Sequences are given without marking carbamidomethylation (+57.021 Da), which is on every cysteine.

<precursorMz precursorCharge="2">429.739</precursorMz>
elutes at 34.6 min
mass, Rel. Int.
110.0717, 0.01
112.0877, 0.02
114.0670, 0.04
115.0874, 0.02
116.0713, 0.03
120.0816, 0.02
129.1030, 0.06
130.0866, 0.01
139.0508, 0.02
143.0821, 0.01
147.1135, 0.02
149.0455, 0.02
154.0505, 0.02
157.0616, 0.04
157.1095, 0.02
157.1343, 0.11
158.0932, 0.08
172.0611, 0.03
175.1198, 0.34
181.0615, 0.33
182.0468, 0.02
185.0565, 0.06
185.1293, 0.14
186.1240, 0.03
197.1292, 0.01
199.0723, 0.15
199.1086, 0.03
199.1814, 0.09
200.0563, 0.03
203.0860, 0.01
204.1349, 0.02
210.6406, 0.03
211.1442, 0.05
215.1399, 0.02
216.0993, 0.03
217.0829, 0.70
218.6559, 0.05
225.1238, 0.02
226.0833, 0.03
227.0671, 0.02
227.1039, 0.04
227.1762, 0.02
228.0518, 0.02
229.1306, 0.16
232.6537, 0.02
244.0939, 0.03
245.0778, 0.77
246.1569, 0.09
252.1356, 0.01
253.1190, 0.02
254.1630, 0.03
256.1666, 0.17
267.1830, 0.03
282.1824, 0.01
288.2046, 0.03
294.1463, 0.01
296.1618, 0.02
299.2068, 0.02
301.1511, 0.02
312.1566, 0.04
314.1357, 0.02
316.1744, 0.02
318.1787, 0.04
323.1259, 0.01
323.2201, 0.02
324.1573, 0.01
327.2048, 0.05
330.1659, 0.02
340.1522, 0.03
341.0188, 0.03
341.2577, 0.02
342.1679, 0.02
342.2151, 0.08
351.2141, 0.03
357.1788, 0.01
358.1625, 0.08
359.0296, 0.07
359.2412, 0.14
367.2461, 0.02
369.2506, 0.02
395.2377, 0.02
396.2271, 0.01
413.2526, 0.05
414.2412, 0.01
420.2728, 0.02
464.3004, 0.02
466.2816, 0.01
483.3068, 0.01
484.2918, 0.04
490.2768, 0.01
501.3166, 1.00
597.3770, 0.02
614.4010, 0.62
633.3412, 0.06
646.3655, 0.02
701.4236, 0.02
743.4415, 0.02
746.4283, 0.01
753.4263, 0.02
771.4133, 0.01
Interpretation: N[Deamidated]ELAALAR, probability 99%
Molecular formula: C36H63N11O13 | Monoisotopic mass: 857.4607 Da | Intensity explained: 68% | Backbone bonds with an ion: 6 of 7 | Protein's organism: Homo sapiens | Measured neutral mass: 857.463 Da | Stretches of unproven order: none
Explained peaks: 175.1198 is y1, 246.1569 is y2, 359.2412 is y3, 501.3166 is y5, 614.4010 is y6, 743.4415 is y7, 245.0778 is b2, 358.1625 is b3, 157.1095 is y1-H2O, 158.0932 is y1-NH3, 229.1306 is y2-NH3, 342.2151 is y3-NH3, 413.2526 is y4-NH3, 484.2918 is y5-NH3, 597.3770 is y6-NH3, 227.0671 is b2-H2O, 228.0518 is b2-NH3, 340.1522 is b3-H2O, 217.0829 is a2, 330.1659 is a3, 115.0874 is internal AA-CO, 143.0821 is internal AA, 157.1343 is internal LA-CO, 185.1293 is internal LA, 256.1666 is internal LAA, 327.2048 is internal AALA, 369.2506 is internal LAAL, 112.0877 is R-NH3 immonium

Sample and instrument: Sample: Homo sapiens. Digestion was done with trypsin. The spectra were recorded with HCD fragmentation.